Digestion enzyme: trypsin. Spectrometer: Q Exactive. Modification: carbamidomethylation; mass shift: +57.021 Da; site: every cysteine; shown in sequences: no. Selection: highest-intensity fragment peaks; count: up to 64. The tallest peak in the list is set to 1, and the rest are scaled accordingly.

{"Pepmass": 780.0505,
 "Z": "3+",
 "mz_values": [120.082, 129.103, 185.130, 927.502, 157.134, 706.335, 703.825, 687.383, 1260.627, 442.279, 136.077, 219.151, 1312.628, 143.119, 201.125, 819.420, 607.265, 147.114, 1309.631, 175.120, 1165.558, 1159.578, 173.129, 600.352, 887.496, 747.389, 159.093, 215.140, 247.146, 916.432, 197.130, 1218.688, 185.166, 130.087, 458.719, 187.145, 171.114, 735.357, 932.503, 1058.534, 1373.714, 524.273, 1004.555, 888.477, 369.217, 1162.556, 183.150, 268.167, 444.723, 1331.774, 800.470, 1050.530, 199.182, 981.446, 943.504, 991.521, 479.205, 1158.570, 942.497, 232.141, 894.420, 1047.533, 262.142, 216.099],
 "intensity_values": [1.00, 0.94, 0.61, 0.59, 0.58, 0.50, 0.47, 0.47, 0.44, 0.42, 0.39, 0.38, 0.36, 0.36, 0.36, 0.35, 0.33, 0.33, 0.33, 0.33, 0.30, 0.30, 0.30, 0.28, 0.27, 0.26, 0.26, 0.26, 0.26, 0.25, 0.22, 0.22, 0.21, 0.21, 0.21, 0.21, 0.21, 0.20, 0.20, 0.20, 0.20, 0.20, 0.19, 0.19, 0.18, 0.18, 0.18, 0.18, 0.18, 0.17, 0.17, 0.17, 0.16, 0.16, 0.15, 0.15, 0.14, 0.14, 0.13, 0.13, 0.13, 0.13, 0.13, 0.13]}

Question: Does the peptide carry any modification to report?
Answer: No modification to report.

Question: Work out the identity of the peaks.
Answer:
175.120,y_1
479.205,y_4
607.265,y_5
706.335,y_6
819.420,y_7
932.503,y_8
1047.533,y_9
524.273,y_9++
1162.556,y_10
1309.631,y_11
171.114,b_2
916.432,b_8
458.719,b_8++
703.825,b_12++
1158.570,b_10-H2O
143.119,a_2
120.082,imm(F)

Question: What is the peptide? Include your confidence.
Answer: AVDEHLNHIFDDLLVQCGSR (0.99)

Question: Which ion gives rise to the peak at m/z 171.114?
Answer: The m/z 171.114 peak is b_2, meaning the first 2 residues (AV), charge 1+.

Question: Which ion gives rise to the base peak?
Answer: For m/z 120.082, the assignment is imm(F): the immonium ion of phenylalanine.

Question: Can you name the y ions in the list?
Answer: y1, y4, y5, y6, y7, y8, y9, y10 and y11.

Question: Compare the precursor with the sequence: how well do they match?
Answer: From the calculated m/z, 780.0463, an error of +5.3 ppm follows.